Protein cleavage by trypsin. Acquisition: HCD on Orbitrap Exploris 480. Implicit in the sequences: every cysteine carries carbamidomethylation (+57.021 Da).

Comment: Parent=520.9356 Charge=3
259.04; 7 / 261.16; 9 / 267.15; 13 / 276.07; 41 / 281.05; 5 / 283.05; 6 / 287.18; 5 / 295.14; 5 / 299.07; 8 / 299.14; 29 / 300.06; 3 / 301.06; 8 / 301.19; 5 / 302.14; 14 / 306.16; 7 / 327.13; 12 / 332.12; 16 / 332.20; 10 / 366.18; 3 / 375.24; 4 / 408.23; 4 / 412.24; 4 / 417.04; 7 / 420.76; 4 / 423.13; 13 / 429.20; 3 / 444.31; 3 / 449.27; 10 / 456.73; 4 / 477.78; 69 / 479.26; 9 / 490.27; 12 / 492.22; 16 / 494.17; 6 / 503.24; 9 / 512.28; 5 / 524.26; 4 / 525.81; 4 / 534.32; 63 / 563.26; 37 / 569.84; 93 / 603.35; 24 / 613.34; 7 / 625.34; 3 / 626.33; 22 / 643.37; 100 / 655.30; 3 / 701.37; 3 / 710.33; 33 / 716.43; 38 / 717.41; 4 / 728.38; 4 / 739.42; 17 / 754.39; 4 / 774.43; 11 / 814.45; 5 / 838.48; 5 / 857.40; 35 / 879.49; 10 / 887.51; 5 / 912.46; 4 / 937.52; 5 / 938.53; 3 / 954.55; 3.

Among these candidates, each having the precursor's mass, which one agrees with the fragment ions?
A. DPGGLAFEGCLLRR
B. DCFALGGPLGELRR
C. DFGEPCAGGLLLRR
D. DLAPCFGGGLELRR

B, i.e. DCFALGGPLGELRR. The b and y ions that match come to 4 for A, 12 for B, 1 for C and 2 for D.

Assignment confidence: 0.99
Ions assigned: 643.37 [y12++], 569.84 [y11++], 477.78 [y9++], 534.32 [y10++], 276.07 [b2+], 492.22 [int. CFAL], 423.13 [b3+], 449.27 [y8++], 332.20 [int. FAL], 613.34 [y5-NH3+], 494.17 [b4+], 287.18 [y4++], 937.52 [y9-NH3+], 412.24 [y7-NH3++], 525.81 [y10-NH3++], 420.76 [y7++], 954.55 [y9+], 444.31 [y3+]
Another precursor seems to contribute: YYILDSLR (2+), giving 327.13 [b2+], 375.24 [y3+], 603.35 [y5+], 716.43 [y6+], 879.49 [y7+]